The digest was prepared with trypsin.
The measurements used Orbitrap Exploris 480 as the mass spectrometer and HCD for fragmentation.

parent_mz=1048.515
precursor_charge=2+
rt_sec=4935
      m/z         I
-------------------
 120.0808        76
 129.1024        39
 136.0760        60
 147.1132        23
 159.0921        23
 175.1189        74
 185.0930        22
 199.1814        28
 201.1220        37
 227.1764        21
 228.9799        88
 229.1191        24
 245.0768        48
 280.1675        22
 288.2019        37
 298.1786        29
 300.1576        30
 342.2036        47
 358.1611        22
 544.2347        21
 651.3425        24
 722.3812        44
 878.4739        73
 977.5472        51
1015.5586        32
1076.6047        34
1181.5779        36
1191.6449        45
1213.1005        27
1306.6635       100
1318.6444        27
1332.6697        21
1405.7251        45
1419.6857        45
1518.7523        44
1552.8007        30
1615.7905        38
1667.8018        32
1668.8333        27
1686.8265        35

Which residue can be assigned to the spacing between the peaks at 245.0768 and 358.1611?
The residue matching the gap of 113.0843 is leucine or isoleucine (L/I), residue mass 113.0841.

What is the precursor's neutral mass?
2095.015 Da, where the mass equals 2 times (m/z − 1.00728).

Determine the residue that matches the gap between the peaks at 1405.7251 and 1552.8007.
Difference 147.0756, in line with phenylalanine (F) (residue mass 147.0684).

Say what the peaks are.
175.1189 y1 +R; 651.3425 y5; 722.3812 y6 +A; 878.4739 y8 +GV; 977.5472 y9 +V; 1076.6047 y10 +V; 1191.6449 y11 +D; 1306.6635 y12 +D; 1405.7251 y13 +V; 1552.8007 y14 +F; 1667.8018 y15 +D; 245.0768 b2 +ED; 358.1611 b3 +L; 544.2347 b5 +AD; 201.1220 int DL-28; 229.1191 int DL; 300.1576 int DLA; 120.0808 immonium F

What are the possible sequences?
EDLADFVDDVVGVATFLDR
Confidence: secure

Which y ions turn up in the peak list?
y1, y5, y6, y8, y9, y10, y11, y12, y13, y14 and y15.

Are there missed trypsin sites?
Zero missed sites.